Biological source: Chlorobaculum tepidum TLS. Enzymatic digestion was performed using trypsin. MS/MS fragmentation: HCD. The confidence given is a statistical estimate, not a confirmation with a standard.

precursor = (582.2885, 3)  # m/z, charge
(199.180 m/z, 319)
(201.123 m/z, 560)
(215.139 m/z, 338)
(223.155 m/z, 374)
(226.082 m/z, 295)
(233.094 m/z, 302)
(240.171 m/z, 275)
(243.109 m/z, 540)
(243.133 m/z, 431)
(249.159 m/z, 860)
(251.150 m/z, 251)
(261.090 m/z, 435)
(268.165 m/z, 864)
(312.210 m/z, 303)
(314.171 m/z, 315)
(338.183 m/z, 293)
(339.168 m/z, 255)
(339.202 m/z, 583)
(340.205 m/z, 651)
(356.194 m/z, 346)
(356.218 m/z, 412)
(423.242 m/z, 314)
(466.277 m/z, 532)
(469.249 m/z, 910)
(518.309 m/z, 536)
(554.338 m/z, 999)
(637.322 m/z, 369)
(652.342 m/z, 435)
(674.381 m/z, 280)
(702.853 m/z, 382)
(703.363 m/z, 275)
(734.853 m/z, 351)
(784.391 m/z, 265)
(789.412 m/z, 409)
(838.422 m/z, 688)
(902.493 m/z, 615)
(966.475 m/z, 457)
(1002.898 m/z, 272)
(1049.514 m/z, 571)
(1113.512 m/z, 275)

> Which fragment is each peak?
y2 at 338.183; y3 at 466.277; y5 at 652.342; y6 at 838.422; y7 at 966.475; y8 at 1113.512; y11++ at 734.853; y8-CH4SO at 1049.514; y11-CH4SO++ at 702.853; a2 at 249.159; int. NQL at 356.194

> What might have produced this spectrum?
IYNQLM(+15.99)QWADKYR
Posterior probability: 0.99

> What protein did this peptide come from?
Pyruvate, phosphate dikinase (ppd, Q8KBV0), residues 564 to 576.

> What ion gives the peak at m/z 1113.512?
The m/z 1113.512 peak is y8, meaning the last 8 residues (MQWADKYR), charge 1+.